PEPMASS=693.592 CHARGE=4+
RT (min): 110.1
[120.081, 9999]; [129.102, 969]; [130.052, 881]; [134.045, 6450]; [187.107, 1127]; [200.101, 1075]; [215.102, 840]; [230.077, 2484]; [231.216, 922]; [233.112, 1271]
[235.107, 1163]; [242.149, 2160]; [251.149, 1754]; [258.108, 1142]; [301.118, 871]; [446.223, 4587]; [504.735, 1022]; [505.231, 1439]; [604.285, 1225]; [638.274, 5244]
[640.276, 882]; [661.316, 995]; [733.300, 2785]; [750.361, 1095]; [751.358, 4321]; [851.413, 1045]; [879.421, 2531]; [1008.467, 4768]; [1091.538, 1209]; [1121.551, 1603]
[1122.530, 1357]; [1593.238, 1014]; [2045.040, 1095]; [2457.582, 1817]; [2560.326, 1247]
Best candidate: LHEEEIQELQAQIQEQHVQIDVD
Probability correct: 0.90
Modified residues: none; Backbone bonds with an ion: 8 of 22; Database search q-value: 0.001; Observed mass: 2770.339 Da; Order not shown by the fragments: L1-H2, Q10-D21
Peak labels:
m/z 134.045: y1
m/z 638.274: b5
m/z 1008.467: b8
m/z 751.358: b6
m/z 879.421: b7
m/z 242.149: internal IQ
m/z 251.149: b2
m/z 1121.551: b9
m/z 233.112: y2
m/z 258.108: internal QE
m/z 200.101: internal QA
m/z 504.735: b8++
m/z 215.102: y2-H2O

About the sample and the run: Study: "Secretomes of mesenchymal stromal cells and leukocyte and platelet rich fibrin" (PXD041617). Origin (species): Homo sapiens. Sample details: material: L-PRF conditioned medium; extract: conditioned medium, 3 kDa ultrafiltration. The protein sample was treated with trypsin for digestion. Instrument: LTQ Orbitrap Elite, HCD.